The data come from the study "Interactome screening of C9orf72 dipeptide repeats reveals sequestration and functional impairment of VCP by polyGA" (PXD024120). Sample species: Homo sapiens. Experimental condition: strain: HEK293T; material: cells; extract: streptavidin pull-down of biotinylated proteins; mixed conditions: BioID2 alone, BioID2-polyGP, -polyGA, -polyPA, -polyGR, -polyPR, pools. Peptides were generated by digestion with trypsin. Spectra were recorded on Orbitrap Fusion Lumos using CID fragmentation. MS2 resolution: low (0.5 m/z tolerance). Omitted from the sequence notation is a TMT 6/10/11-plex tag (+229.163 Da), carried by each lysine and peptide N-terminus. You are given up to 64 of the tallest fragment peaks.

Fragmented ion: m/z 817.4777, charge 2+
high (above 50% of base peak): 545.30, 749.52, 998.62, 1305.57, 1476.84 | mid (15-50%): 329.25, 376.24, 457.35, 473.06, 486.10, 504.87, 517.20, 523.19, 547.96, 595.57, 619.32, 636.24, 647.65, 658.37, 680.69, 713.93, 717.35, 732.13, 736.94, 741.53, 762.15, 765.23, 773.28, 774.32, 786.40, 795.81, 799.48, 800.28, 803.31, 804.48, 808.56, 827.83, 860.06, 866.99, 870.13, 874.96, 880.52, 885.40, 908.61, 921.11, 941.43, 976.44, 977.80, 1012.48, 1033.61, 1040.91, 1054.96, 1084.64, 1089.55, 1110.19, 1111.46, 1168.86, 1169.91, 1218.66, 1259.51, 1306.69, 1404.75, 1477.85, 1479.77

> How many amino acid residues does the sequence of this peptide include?
It has 13 residues.

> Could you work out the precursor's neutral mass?
With 1.00728 as the proton mass, (m/z − 1.00728) × 2 = 1632.941 Da.

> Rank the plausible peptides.
VSELQVLLGYAGR, almost certain

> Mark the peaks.
b_1 329.25; a_3 517.20; y_5 523.19; b_3 545.30; y_6-NH3 619.32; y_6 636.24; b_4 658.37; y_7 749.52; b_5 786.40; precursor-H2O 2+ 808.56; b_6 885.40; y_9 976.44; b_7 998.62; y_10 1089.55; b_8 1111.46; y_11 1218.66; y_12 1305.57; y_12 13C 1306.69

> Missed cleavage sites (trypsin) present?
Missed sites: 0.

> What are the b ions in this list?
b1, b3, b4, b5, b6, b7 and b8.

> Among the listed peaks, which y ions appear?
y5, y6, y7, y9, y10, y11 and y12.